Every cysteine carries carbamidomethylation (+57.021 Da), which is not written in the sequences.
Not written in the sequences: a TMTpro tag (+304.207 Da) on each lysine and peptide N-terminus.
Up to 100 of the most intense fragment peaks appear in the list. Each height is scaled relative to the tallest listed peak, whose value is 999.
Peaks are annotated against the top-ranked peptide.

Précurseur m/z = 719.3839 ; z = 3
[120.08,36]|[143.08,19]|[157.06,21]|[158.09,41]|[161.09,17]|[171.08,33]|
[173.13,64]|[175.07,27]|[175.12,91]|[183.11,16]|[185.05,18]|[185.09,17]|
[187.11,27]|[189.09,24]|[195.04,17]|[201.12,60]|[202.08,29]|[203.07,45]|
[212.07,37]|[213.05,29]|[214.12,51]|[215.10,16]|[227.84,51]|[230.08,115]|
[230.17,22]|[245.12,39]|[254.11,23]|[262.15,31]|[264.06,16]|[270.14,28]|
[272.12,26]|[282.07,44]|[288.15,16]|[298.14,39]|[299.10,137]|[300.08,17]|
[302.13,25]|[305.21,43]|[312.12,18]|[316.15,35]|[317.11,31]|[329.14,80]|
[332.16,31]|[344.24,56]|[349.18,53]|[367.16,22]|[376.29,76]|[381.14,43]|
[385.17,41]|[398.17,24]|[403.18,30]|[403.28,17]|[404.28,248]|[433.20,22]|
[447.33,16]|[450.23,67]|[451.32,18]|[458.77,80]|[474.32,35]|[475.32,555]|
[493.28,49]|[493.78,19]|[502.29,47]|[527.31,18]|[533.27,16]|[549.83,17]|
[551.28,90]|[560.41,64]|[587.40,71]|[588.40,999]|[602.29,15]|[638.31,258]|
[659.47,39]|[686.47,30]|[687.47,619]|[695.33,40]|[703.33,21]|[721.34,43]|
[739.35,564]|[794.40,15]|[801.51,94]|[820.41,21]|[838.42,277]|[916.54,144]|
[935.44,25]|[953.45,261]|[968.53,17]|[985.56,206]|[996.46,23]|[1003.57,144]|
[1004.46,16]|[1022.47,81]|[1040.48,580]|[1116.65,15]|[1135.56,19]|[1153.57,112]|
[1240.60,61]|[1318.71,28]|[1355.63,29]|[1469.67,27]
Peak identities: {"int(SS-H2O)": 157.06, "y1-NH3": 158.09, "int(TS-CO)": 161.09, "int(TS-H2O)": 171.08, "int(SL-CO)": 173.13, "int(SS)": 175.07, "y1": 175.12, "int(SL-H2O)": 183.11, "int(DS-H2O)": 185.05, "int(DV-CO)": 187.11, "int(TS)": 189.09, "int(SL)": 201.12, "int(ND-CO)": 202.08, "int(DS)": 203.07, "int(VN)": 214.12, "int(DV)": 215.10, "int(ND)": 230.08, "y2-NH3": 245.12, "y2": 262.15, "int(SLS-H2O)": 270.14, "int(SLS)": 288.15, "int(DSL-H2O)": 298.14, "int(NDS-H2O)": 299.10, "int(SDV)": 302.13, "cleaved tag": 305.21, "int(DSL)": 316.15, "int(NDS)": 317.11, "int(VND)": 329.14, "y3-NH3": 332.16, "y3": 349.18, "a1": 376.29, "int(DSLS)": 403.18, "b1": 404.28, "y4-NH3": 433.20, "a2": 447.33, "y4": 450.23, "b2": 475.32, "y5-H2O": 533.27, "y5": 551.28, "a3": 560.41, "b3": 588.40, "y6": 638.31, "a4": 659.47, "b4": 687.47, "y7-H2O": 721.34, "y7": 739.35, "b5": 801.51, "y8-H2O": 820.41, "y8": 838.42, "b6": 916.54, "y9-H2O": 935.44, "y9": 953.45, "b7-H2O": 985.56, "b7": 1003.57, "y10-H2O": 1022.47, "y10": 1040.48, "b8": 1116.65, "y11-H2O": 1135.56, "y11": 1153.57, "y12": 1240.60, "b10": 1318.71, "y13": 1355.63, "y14": 1469.67}
Call: VALVNDSLSDVTSTTSSR, secure
Explained intensity: 87% | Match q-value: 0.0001 | Measured neutral mass: 2155.130 Da

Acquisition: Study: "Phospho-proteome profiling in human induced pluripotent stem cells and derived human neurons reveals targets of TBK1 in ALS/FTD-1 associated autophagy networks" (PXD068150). Sample organism: Homo sapiens. The sample: method: TMTpro 18-plex, Orbitrap HCD MS2. Digest: trypsin. Spectra were acquired by HCD fragmentation.